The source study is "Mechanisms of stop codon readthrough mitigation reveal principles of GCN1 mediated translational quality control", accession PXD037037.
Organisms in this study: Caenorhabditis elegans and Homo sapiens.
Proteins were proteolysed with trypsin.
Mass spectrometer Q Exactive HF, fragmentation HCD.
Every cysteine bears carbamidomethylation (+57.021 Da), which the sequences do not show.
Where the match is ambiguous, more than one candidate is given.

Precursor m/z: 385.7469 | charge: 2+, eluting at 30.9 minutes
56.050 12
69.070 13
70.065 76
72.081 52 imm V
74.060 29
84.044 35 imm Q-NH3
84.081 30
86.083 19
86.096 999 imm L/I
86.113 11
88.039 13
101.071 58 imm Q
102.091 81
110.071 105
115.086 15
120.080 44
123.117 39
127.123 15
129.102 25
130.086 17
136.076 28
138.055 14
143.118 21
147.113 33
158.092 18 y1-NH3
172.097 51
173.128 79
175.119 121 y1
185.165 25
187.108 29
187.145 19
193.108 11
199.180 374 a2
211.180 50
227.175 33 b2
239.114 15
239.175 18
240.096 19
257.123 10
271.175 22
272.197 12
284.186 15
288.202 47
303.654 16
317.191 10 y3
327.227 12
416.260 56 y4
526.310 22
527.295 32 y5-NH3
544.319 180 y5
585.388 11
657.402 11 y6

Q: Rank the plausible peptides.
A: LLQVAAR
Probability: 90%
Other candidates: LIANAIR (10%)

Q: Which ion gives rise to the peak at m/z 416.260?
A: m/z 416.260 is labelled y4, which refers to the last 4 residues (VAAR), charge 1+.